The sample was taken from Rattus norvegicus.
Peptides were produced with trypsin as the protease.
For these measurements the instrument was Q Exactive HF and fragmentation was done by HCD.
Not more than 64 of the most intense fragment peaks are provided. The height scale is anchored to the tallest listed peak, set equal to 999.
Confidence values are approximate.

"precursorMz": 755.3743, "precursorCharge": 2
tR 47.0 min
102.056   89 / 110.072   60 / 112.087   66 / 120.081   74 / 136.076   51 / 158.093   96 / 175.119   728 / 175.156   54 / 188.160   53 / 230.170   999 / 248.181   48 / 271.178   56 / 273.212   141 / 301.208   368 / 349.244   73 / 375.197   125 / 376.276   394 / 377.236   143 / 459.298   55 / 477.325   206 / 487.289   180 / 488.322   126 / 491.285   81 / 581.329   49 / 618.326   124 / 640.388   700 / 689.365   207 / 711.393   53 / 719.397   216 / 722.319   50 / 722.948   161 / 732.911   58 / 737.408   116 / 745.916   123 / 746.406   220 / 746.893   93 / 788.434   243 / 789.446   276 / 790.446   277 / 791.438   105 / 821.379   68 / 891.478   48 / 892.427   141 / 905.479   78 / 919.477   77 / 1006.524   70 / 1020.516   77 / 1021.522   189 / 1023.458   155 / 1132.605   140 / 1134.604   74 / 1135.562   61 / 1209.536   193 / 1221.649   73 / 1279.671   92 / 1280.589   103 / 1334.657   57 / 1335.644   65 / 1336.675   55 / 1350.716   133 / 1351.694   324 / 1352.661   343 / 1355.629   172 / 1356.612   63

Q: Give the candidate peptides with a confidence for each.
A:
- [TMT6plex]-AWMAVMSEAER | confident, 99%

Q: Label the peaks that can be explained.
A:
175.119: y1
375.197: y3
722.319: y6
821.379: y7
892.427: y8
1023.458: y9
1209.536: y10
301.208: b1
487.289: b2
618.326: b3
689.365: b4
788.434: b5
919.477: b6
1006.524: b7
1135.562: b8
1335.644: b10
158.093: y1-NH3
273.212: a1
459.298: a2
102.056: Imm-E
112.087: Imm-R-NH3
230.170: intact tag
Probable second peptide in the scan: [TMT6plex]-FNLDATELSIR (2+, m/z 754.42): y4 488.322, b2 491.285, b4 719.397, y7 789.446, b6 891.478, b7 1020.516